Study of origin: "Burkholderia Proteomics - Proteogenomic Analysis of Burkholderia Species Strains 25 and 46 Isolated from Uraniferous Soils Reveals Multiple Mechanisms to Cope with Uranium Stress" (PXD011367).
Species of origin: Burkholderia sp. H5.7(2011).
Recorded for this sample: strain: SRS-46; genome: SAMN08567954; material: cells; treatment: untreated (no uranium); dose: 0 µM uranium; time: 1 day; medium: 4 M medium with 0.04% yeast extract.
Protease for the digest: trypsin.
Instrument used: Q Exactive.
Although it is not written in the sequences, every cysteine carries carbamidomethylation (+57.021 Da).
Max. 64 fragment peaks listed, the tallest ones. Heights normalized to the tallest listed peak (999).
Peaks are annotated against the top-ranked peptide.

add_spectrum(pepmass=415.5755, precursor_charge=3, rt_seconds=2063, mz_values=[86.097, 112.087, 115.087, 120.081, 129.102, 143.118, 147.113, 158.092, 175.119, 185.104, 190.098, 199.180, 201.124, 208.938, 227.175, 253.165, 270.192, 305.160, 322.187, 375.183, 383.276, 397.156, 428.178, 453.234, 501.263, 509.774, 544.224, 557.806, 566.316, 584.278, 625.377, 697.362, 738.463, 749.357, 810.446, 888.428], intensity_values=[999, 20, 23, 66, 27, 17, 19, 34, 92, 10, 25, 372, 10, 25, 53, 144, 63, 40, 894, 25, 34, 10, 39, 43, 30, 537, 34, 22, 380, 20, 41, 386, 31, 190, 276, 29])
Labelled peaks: y1 +R 175.12, y2 +F 322.19, y6 749.36, y6^2 375.18, y7^2 +R 453.23, y8^2 +I 509.77, y9^2 +I 566.32, b2 +II 227.18, y1-17 158.09, y2-17 305.16, y7-17 888.43, y8-17^2 501.26, y9-17^2 557.81, a2 199.18, internal IR 270.19, internal IIR 383.28, internal PTND 428.18, L/I immonium 86.10, R-17 immonium 112.09, F immonium 120.08
Top candidate: IIIRPTNDFR
Assignment confidence: 0.99
PTMs: none
Theoretical neutral mass: 1243.7037 Da
Intensity explained: 78%
Bond coverage: 6 of 9